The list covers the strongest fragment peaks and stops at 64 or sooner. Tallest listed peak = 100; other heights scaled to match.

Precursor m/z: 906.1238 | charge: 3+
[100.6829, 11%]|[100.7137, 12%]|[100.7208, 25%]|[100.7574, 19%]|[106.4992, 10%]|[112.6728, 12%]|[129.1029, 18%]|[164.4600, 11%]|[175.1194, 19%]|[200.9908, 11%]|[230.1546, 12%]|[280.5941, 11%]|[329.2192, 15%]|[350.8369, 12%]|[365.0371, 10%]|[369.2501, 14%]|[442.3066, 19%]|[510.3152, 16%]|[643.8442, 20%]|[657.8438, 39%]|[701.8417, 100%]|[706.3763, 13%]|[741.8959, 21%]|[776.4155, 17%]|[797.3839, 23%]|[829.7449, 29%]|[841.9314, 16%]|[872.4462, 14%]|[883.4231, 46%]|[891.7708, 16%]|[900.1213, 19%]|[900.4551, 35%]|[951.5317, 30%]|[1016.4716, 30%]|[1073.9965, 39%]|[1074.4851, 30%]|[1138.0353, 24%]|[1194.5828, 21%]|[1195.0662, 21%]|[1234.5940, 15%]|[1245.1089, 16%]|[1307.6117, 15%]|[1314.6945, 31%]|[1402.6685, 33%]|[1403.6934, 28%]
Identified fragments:
175.12 → y1 +R
510.32 → y4 +HVV
776.42 → y6 +HE
1234.59 → y10
1402.67 → y12 +PA
701.84 → y12++
883.42 → y15++ +PEH
1016.47 → y17++ +HE
1074.00 → y18++ +D
1138.04 → y19++ +K
1194.58 → y20++ +L
829.74 → y21+++ +V
872.45 → y22+++ +K
230.15 → b2 +TK
329.22 → b3 +V
442.31 → b4 +L
951.53 → b8
1314.69 → b11 +PEH
657.84 → b11++
706.38 → b12++ +P
741.90 → b13++ +A
841.93 → b15++ +AE
900.12 → p-H2O+++
900.46 → p-NH3+++
Best match: TKVLKDHEPEHPAAEEEHEHVVR [0.99]
Modified residues: none
Molecular formula: C117H182N36O39
Monoisotopic mass: 2715.3365 Da
Precursor mass error: +4.8 ppm
Share of listed intensity explained: 65%
Cleavages seen: 14 of 22
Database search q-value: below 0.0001
Protein's organism: Acididesulfobacillus acetoxydans
Neutral mass: 2715.350 Da

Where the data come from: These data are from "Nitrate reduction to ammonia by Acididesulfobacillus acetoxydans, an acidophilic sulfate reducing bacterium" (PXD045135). Organism(s): Acididesulfobacillus acetoxydans. Sample conditions: strain: DSM 29876; material: cells; medium: anoxic basal medium with glycerol and yeast extract; time: mid-exponential phase; treatment: sulfate as electron acceptor (20 mM sulfate). The proteins had been digested by trypsin. Fragmentation was carried out by HCD, with Orbitrap Exploris 480 as the instrument.